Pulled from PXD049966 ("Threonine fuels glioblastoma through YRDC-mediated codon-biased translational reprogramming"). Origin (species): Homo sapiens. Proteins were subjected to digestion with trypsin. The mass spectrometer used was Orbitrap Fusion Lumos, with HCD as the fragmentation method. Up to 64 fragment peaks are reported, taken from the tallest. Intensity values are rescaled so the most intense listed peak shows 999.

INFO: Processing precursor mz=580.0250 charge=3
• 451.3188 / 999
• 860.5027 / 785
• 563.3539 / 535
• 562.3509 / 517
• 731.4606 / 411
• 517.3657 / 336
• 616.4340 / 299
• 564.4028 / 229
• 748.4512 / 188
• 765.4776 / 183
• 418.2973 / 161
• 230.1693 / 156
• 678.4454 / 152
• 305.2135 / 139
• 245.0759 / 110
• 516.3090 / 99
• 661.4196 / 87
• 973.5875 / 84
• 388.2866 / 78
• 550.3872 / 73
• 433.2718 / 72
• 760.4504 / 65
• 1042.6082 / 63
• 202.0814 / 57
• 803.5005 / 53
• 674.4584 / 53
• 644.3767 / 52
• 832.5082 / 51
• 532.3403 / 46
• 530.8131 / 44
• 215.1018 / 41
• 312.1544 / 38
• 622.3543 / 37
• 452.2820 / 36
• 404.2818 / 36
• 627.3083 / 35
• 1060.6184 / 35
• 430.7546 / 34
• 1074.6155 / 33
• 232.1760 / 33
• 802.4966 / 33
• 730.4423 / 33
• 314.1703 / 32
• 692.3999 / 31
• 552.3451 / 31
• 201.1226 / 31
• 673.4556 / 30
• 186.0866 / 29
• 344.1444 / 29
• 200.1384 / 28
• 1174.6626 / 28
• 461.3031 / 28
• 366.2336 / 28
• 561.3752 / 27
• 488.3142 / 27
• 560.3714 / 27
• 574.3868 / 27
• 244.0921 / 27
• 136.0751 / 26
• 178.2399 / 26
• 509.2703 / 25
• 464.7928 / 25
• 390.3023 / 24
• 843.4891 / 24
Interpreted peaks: 451.3188 is y1 +K[TMTpro] | 564.4028 is y2 +L | 678.4454 is y3 +N | 765.4776 is y4 +S | 418.2973 is b1 +[TMTpro]-I | 517.3657 is b2 +V | 616.4340 is b3 +V | 731.4606 is b4 +D | 860.5027 is b5 +E | 973.5875 is b6 +L | 1060.6184 is b7 +S | 1174.6626 is b8 +N | 661.4196 is y3-17 | 748.4512 is y4-17 | 1042.6082 is b7-18 | 390.3023 is a1 | 832.5082 is a5 | 201.1226 is internal LS | 202.0814 is internal SN | 215.1018 is internal VD | 245.0759 is internal DE | 314.1703 is internal VVD | 344.1444 is internal VDE | 305.2135 is intact tag
Best candidate: [TMTpro]-IVVDELSNLK[TMTpro] 99%
PTMs: a TMTpro tag on the N-terminus and a TMTpro tag on K10
Chemical formula: C66[13C]14H138N14[15N]4O23
Precursor error: -0.1 ppm
Share of listed intensity explained: 63%
Cleavages seen: 9 of 9
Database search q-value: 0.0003
Taxon: Homo sapiens
Residues the ladder does not order: none